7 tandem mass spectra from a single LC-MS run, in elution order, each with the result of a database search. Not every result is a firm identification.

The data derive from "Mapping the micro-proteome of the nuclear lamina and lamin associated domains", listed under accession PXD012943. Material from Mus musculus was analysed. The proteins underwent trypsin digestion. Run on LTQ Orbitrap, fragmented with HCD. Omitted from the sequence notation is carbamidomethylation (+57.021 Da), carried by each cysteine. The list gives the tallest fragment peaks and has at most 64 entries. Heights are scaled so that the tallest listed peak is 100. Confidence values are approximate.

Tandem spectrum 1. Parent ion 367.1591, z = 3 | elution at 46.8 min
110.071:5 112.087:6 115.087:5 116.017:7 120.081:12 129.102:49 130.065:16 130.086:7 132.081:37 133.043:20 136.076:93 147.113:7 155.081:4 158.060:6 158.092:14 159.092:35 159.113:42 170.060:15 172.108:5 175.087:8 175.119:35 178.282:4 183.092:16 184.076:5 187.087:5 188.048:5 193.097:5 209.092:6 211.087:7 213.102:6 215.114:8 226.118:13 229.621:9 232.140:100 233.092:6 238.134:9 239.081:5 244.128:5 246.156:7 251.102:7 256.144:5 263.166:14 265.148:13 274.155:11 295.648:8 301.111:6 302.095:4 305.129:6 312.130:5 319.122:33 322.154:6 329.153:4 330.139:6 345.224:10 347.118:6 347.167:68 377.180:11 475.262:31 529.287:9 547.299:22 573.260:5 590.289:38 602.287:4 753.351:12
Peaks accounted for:
imm. R-NH3	112.09
a1	133.04
imm. Y	136.08
y1-NH3	158.09
imm. W	159.09
y1	175.12
y2-NH3	215.11
y4-NH3²⁺	229.62
y2	232.14
y4²⁺	238.13
internal DK	244.13
y5²⁺	295.65
a2	319.12
y3-H2O	329.15
y3-NH3	330.14
b2	347.12
y3	347.17
y6²⁺	377.18
y4	475.26
y5-NH3	573.26
y5	590.29
y6	753.35
Candidates:
1. CWYDKDGR (99%)
Precursor mass error: +0.2 ppm | Backbone bonds with an ion: 6 of 7 | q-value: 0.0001 | Observed mass: 1098.455 Da | Residues whose order the peaks leave open: C1-W2

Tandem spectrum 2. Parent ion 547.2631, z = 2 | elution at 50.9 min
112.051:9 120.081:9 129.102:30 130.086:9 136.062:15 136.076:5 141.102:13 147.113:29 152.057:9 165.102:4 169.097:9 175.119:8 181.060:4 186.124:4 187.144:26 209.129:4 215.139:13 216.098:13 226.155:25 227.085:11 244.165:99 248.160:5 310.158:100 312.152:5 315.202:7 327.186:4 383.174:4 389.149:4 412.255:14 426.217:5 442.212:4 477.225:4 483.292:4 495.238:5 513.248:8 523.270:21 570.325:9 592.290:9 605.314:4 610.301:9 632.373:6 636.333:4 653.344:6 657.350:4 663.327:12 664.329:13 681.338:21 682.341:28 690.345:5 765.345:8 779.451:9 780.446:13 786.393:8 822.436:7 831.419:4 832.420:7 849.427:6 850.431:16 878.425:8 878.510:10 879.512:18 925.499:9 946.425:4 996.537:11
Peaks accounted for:
y1-H2O	129.10
y1-NH3	130.09
y1	147.11
b2	216.10
y2	248.16
b3-NH3	312.15
y6²⁺	383.17
y8-NH3²⁺	495.24
y5	605.31
y6	765.35
y7	878.43
Candidates:
1. SQLCDLETK (90%)
Precursor mass error: -0.4 ppm | Backbone bonds with an ion: 5 of 8 | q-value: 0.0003 | Observed mass: 1092.512 Da | Residues whose order the peaks leave open: S1-Q2, D5-E7

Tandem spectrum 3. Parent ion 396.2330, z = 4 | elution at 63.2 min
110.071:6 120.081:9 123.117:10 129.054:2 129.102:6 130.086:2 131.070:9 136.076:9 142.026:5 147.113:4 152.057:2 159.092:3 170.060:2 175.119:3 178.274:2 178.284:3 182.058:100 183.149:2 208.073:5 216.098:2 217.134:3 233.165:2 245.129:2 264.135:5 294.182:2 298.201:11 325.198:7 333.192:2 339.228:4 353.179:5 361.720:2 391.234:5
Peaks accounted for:
imm. H	110.07
imm. F	120.08
y1-H2O	129.10
y1-NH3	130.09
y1	147.11
y2	294.18
y3	391.23
Candidates:
1. KHGVNTISQIIPFK (60%)
Observed mass: 1580.903 Da

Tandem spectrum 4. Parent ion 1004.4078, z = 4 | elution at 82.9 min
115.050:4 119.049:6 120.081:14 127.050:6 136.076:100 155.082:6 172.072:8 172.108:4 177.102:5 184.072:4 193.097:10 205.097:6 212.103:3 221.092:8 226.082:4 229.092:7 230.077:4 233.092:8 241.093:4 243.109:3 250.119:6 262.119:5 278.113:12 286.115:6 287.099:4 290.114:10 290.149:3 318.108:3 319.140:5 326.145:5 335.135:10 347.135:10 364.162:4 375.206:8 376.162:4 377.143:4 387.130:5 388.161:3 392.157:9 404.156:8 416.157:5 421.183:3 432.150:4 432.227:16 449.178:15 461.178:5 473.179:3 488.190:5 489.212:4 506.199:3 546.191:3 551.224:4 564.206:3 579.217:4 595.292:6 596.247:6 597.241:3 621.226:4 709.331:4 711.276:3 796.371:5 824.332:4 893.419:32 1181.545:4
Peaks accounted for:
internal GG	115.05
imm. F	120.08
imm. Y	136.08
internal GP	155.08
internal NG	172.07
a2	177.10
internal GY-CO	193.10
b2	205.10
internal GGP	212.10
internal GY	221.09
internal GGN	229.09
internal ND	230.08
internal NQ	243.11
internal YN-CO	250.12
b3	262.12
internal YN	278.11
internal FGN	319.14
internal PGGN	326.15
internal GYN	335.14
y3	375.21
b4	377.14
internal NYN	392.16
b5-H2O	416.16
y4	432.23
internal GNYN	449.18
internal PGGNY	489.21
b6-H2O	579.22
y5	595.29
y6	709.33
b7	711.28
y7	796.37
y8	893.42
Candidates:
1. GFGDGYNGYGGGPGGNYGSGSYNDFGNYNQQPSNYGPMK (90%)
Precursor mass error: -5.7 ppm | Backbone bonds with an ion: 10 of 38 | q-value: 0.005 | Observed mass: 4013.602 Da | Residues whose order the peaks leave open: G1-F2, G5-N7, G8-Q31, P37-K39

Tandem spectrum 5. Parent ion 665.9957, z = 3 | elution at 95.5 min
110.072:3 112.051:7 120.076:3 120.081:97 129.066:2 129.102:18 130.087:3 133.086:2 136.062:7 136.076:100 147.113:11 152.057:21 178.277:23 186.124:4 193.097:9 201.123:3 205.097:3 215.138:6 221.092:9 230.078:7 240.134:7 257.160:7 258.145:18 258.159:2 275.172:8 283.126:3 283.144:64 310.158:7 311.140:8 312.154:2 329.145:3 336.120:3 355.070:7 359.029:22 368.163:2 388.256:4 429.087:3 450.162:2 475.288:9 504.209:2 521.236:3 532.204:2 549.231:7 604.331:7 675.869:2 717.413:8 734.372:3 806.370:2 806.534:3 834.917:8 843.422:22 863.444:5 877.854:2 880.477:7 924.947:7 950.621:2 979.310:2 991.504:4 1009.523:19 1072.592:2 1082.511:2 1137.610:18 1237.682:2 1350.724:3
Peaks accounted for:
imm. F	120.08
y1-H2O	129.10
y1-NH3	130.09
imm. Y	136.08
y1	147.11
internal YG-CO	193.10
internal SL	201.12
internal YG	221.09
internal DN	230.08
y2-H2O	257.16
y2-NH3	258.15
y2	275.17
a2	283.14
b2	311.14
internal DNV	329.15
internal GYD	336.12
b3	368.16
y3	388.26
internal GYDN	450.16
y4	475.29
y5	604.33
y11²⁺	675.87
y6	717.41
y14-NH3²⁺	834.92
y14²⁺	843.42
y7-NH3	863.44
y7	880.48
y15²⁺	924.95
y8-H2O	991.50
y8	1009.52
y9	1137.61
y11	1350.72
Candidates:
1. FYGYDNVKEYLESLQK (99%)
Precursor mass error: +1.4 ppm | Backbone bonds with an ion: 13 of 15 | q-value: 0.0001 | Observed mass: 1994.965 Da | Residues whose order the peaks leave open: Y4-D5, N6-V7

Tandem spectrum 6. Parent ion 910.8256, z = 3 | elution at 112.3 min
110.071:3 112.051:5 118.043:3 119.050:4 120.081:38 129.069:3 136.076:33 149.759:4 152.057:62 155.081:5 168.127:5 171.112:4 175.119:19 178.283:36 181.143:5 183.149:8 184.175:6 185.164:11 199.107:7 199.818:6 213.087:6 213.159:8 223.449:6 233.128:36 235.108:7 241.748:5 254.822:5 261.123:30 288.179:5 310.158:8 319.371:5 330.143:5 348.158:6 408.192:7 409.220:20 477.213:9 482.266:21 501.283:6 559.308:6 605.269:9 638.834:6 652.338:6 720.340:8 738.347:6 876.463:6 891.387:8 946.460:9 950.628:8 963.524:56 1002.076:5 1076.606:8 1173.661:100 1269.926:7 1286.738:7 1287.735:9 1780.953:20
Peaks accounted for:
imm. F	120.08
imm. Y	136.08
internal TP-CO	171.11
y1	175.12
a2	185.16
internal TP	199.11
b2	213.16
internal PY-CO	233.13
internal SF	235.11
internal PY	261.12
internal PYF	408.19
y3	409.22
y8²⁺	482.27
y5	652.34
internal PYFTQT	738.35
y8	963.52
y9	1076.61
y10	1173.66
y11	1286.74
y11+i	1287.74
y15	1780.95
Candidates:
1. VIPYFTQTPYSFLPLPTIKDAYR (90%)
Precursor mass error: +3.0 ppm | Backbone bonds with an ion: 9 of 22 | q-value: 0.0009 | Observed mass: 2729.455 Da | Residues whose order the peaks leave open: V1-I2, P3-T8, P9-F12, P16-I18, K19-D20, A21-Y22

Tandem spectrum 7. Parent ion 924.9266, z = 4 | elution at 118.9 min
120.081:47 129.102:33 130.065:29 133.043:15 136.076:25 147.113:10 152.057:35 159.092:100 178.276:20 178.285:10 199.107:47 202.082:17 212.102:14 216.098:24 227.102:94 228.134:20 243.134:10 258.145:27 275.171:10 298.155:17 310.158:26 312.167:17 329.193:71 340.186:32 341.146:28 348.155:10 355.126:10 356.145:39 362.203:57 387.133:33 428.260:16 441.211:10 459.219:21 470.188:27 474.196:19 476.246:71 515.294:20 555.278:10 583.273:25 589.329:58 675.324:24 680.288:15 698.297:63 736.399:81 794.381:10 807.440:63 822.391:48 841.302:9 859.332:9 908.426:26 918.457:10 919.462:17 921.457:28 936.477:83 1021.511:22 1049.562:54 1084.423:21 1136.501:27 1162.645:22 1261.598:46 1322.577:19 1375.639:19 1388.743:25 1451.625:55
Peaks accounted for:
imm. F	120.08
y1-H2O	129.10
imm. C(cam)	133.04
y1	147.11
imm. W	159.09
internal EP-CO	199.11
internal NS	202.08
internal NT	216.10
internal EP	227.10
internal NL	228.13
internal EL	243.13
y2-NH3	258.15
y2	275.17
b2-NH3	298.16
internal PEL	340.19
internal EAF	348.16
internal EPE	356.15
y3	362.20
internal CPE	387.13
y4-NH3	459.22
internal PEEN	470.19
y4	476.25
internal PEENL	583.27
y5	589.33
internal PEENLD	698.30
y6	736.40
y7	807.44
y8	936.48
y9	1049.56
b10	1136.50
y10	1162.65
b11	1322.58
y12	1388.74
b12	1451.63
Candidates:
1. WKGFTDADNTWEPEENLDCPELIEAFLNSQK (90%)
Precursor mass error: +1.3 ppm | Backbone bonds with an ion: 14 of 30 | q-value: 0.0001 | Observed mass: 3695.677 Da | Residues whose order the peaks leave open: W1-T10, P13-C19, P20-E21